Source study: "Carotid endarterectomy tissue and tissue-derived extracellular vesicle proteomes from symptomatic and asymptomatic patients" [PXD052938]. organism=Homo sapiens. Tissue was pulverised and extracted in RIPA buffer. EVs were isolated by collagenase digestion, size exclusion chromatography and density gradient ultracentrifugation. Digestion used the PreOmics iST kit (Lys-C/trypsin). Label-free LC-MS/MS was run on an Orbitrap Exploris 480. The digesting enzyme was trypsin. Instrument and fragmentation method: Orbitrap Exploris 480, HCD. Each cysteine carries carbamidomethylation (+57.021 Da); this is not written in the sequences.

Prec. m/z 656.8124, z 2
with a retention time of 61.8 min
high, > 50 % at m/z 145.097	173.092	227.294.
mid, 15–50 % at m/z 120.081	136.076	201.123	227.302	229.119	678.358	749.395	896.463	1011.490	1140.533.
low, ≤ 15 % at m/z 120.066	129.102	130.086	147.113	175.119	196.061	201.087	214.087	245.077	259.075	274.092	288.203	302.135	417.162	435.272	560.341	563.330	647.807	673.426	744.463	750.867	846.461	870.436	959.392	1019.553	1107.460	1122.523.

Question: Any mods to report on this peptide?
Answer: No, none to report.

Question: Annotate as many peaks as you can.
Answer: y1 at 175.119; y2 at 288.203; y3 at 435.272; y4 at 563.330; y5 at 678.358; y6 at 749.395; y7 at 896.463; y8 at 1011.490; y9 at 1140.533; b2 at 173.092; b3 at 302.135; b4 at 417.162; y9-H2O at 1122.523; a2 at 145.097; parent-H2O++ at 647.807; int AE at 201.087; int ED at 245.077; F immonium at 120.081

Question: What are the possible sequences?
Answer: TAEDFADQFLR 99%